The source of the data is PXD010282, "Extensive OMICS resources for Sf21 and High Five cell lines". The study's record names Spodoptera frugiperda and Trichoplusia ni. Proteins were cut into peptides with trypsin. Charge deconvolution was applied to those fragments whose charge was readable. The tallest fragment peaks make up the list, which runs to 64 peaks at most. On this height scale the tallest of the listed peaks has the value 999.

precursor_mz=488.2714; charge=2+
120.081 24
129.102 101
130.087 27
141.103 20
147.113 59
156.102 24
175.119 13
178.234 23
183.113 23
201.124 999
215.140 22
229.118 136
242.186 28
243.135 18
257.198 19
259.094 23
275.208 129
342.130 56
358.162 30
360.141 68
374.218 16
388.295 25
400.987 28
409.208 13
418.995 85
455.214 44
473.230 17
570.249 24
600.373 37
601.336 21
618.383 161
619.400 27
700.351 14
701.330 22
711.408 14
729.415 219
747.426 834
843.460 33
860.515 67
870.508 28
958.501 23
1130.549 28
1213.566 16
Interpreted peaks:
- 147.113: y_1 +K
- 275.208: y_2 +K
- 388.295: y_3 +I
- 618.383: y_5 +ET
- 747.426: y_6 +E
- 374.218: y_6++
- 860.515: y_7 +I
- 229.118: b_2 +DI
- 358.162: b_3 +E
- 701.330: b_6 +ETI
- 129.102: y_1-H2O
- 130.087: y_1-NH3
- 257.198: y_2-H2O
- 600.373: y_5-H2O
- 729.415: y_6-H2O
- 201.124: a_2
- 215.140: TI internal
- 242.186: IK internal
- 243.135: IE internal
- 259.094: EE internal
- 342.130: EET-H2O internal
- 360.141: EET internal
Plausible peptides:
#1 DIEETIKK (prob. 0.99)
Molecular formula: C42H74N10O16 | Calculated mass: 974.5284 Da | Mass error: -0.2 ppm | Explained intensity: 85% | Backbone bonds with an ion: 6 of 7 | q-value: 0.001 | Residues whose order the peaks leave open: E4-T5